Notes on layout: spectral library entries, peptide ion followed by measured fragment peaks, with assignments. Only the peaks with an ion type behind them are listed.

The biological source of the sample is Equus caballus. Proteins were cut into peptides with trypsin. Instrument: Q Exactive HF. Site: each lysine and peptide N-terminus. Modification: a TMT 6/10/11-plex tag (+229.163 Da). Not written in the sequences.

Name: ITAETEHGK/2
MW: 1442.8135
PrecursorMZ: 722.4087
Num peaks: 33
110.072 17 immonium H
230.170 100 cleaved tag
315.259 34 a1+
343.254 39 b1+
376.275 15 y1+
416.307 3 a2+
433.297 51 y2+
444.301 19 b2+
487.344 2 a3+
497.328 3 b3-H2O+
515.339 13 b3+
551.290 4 y8++
570.355 42 y3+
616.387 5 a4+
644.382 23 b4+
681.388 2 y4-H2O+
699.397 13 y4+
713.408 15 prec-H2O++
717.434 3 a5+
727.421 2 b5-H2O+
745.428 13 b5+
800.446 22 y5+
846.477 6 a6+
856.462 4 b6-H2O+
874.471 29 b6+
911.476 3 y6-H2O+
929.490 11 y6+
983.533 7 a7+
1000.526 14 y7+
1011.530 17 b7+
1068.550 6 b8+
1083.563 3 y8-H2O+
1101.573 41 y8+
ID confidence: almost certain

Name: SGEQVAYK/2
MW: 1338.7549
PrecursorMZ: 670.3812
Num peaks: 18
230.170 100 cleaved tag
289.207 5 a1+
317.202 12 b1+
376.275 40 y1+
475.271 7 a3+
503.265 17 b3+
539.339 19 y2+
603.328 6 a4+
610.376 26 y3+
631.324 29 b4+
661.382 10 prec-H2O++
702.398 10 a5+
709.443 12 y4+
730.393 22 b5+
801.430 22 b6+
837.505 7 y5+
964.493 9 b7+
1023.570 8 y7+
ID confidence: almost certain

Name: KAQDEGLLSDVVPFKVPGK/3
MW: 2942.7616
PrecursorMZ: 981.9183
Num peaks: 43
230.170 41 cleaved tag
376.275 10 y1+
433.297 3 y2+
451.279 10 b4++
493.842 4 y5++
515.800 4 b5++
530.350 74 y3+
544.310 9 b6++
559.433 3 a1+
587.428 12 b1+
600.853 20 b7++
602.386 13 internal-PFK
615.902 73 y7++
629.418 19 y4+
657.395 19 b8++
658.465 3 b2+
665.436 13 y8++
700.911 6 b9++
701.454 21 internal-VPFK
714.970 8 y9++
749.418 8 b10-H2O++
758.424 100 b10++
786.523 4 b3+
807.958 32 b11++
857.492 16 b12++
901.550 16 b4+
975.925 4 prec-H2O+++
986.676 5 y5+
1030.592 6 b5+
1087.613 4 b6+
1133.743 5 y6+
1158.182 15 b15++
1172.699 2 a7+
1200.698 7 b7+
1207.716 12 b16++
1230.797 59 y7+
1313.783 5 b8+
1329.866 6 y8+
1428.940 2 y9+
1515.841 23 b10+
1614.910 13 b11+
1685.984 3 a12+
1713.979 19 b12+
ID confidence: almost certain

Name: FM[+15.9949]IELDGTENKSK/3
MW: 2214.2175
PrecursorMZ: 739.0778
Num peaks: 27
120.081 2 immonium F
230.170 56 cleaved tag
349.243 32 a1+
376.275 8 y1+
377.238 16 b1+
410.786 3 y3++
460.275 8 b2-CH4SO+
463.307 8 y2+
467.807 6 y4++
524.274 4 b2+
532.329 4 y5++
573.359 5 b3-CH4SO+
611.363 39 y7++
668.874 6 y8++
702.402 10 b4-CH4SO+
717.746 100 prec-CH4SO+++
725.419 6 y9++
766.400 3 b4+
789.939 4 y10++
815.487 3 b5-CH4SO+
846.484 5 y11++
930.512 17 b6-CH4SO+
934.609 3 y4+
994.509 4 b6+
1221.720 4 y7+
1336.743 4 y8+
1449.831 3 y9+
ID confidence: almost certain

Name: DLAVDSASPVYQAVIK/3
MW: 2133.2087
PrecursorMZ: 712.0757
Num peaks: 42
136.076 48 immonium Y
169.133 43 internal-PV-CO
185.056 3 internal-DS-H2O
185.092 5 internal-SP
197.128 32 internal-PV
200.103 5 internal-QA
203.066 3 internal-DS
230.170 32 cleaved tag
284.160 6 internal-SPV
292.129 24 internal-YQ
299.171 4 internal-QAV
345.197 11 b1+
360.191 10 internal-PVY
363.166 12 internal-YQA
376.275 82 y1+
430.285 3 a2+
458.281 12 b2+
488.250 8 internal-PVYQ
489.359 100 y2+
501.320 11 a3+
529.318 45 b3+
559.287 5 internal-PVYQA
588.428 63 y3+
600.393 3 a4+
628.386 36 b4+
658.360 6 internal-PVYQAV
659.465 59 y4+
743.413 58 b5+
770.497 9 y5-NH3+
787.524 17 y5+
812.435 14 b6-H2O+
830.445 27 b6+
873.488 5 a7+
883.472 12 b7-H2O+
901.483 28 b7+
950.587 16 y6+
960.519 9 a8+
970.504 47 b8-H2O+
988.515 54 b8+
1146.707 4 y8+
1156.641 4 a10+
1184.636 14 b10+
ID confidence: almost certain